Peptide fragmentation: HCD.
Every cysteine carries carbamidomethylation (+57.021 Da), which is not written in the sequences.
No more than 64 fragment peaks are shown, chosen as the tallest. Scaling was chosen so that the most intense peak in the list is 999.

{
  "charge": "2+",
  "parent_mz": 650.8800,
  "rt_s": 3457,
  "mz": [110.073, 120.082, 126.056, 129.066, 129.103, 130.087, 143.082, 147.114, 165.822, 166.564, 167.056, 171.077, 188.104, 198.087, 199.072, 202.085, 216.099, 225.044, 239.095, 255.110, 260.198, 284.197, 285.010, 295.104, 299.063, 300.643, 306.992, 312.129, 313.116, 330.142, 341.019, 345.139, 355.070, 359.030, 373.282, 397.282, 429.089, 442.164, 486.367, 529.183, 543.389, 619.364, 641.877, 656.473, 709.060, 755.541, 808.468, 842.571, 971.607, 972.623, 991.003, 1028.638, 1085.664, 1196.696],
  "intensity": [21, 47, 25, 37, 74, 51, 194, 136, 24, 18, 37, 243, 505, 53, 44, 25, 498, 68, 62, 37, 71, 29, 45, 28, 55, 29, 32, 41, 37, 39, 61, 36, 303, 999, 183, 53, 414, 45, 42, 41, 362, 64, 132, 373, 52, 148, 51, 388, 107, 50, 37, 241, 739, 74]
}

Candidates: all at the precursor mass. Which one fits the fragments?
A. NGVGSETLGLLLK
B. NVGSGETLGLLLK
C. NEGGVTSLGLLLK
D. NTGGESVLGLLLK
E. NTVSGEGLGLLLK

Pick D, NTGGESVLGLLLK.

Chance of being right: 0.99
Marked peaks:
y1-H2O: 129.103
y1-NH3: 130.087
y1: 147.114
a2: 188.104
b2-H2O: 198.087
b2-NH3: 199.072
b2: 216.099
b3-H2O: 255.110
y2: 260.198
internal LGL: 284.197
b4-H2O: 312.129
b4-NH3: 313.116
b4: 330.142
internal TGGE: 345.139
y3: 373.282
internal LGLL: 397.282
y4: 486.367
y5: 543.389
precursor-H2O(2+): 641.877
y6: 656.473
y7: 755.541
y8: 842.571
y10: 1028.638
y11: 1085.664